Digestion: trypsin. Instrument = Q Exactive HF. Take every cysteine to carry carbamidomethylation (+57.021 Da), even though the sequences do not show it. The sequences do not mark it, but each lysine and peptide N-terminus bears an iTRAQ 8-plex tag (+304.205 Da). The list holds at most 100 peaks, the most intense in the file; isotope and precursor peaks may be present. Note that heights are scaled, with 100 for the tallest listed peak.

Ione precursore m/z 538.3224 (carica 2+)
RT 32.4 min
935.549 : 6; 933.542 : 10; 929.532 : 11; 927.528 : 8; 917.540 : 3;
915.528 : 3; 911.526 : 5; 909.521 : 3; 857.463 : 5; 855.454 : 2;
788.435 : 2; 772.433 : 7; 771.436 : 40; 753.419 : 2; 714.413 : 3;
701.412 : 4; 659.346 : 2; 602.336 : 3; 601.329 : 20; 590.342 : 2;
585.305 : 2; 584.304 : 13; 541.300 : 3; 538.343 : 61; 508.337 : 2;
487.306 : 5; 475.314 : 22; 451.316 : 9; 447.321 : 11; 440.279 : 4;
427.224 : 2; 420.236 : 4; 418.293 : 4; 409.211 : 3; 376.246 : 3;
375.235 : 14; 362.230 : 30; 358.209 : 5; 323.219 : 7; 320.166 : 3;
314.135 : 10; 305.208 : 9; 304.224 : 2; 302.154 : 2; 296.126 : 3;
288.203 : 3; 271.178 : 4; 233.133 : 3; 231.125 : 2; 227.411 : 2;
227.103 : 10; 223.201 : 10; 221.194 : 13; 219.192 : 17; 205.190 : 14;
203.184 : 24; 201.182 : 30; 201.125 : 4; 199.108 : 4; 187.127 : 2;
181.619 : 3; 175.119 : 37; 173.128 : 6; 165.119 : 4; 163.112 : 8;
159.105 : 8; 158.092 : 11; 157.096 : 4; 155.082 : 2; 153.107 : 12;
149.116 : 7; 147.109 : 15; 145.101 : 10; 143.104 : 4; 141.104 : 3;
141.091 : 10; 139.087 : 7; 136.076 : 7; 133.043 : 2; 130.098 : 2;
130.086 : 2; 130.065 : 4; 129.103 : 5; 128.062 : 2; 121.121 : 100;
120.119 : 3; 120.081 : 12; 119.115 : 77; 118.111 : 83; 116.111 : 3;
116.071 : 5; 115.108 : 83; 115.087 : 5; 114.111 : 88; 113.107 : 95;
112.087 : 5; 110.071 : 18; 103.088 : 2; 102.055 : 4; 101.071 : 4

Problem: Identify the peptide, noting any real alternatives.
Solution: GIPESLR 0.98

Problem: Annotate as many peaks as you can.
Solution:
* 121.12 = reporter
* 113.11 = reporter
* 114.11 = reporter
* 118.11 = reporter
* 115.11 = reporter
* 119.12 = reporter
* 175.12 = y1
* 362.23 = b1
* 475.31 = b2
* 601.33 = y5
* 375.24 = y3
* 584.30 = y5-NH3
* 447.32 = a2
* 158.09 = y1-NH3
* 314.14 = int(PES)
* 112.09 = R-NH3 immonium
* 358.21 = y3-NH3
* 271.18 = y2-NH3
* 701.41 = b4
* 102.06 = E immonium
* 714.41 = y6
* 602.34 = y5 iso1
* 116.11 = reporter
* 120.12 = reporter
* 296.13 = int(PES-H2O)
* 288.20 = y2
* 585.31 = y5-NH3 iso1
* 788.44 = b5

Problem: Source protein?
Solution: TBC1 domain family member 9B (TBC1D9B, A0A452DZ73), residues 505 to 511 (shared; other genes: 4).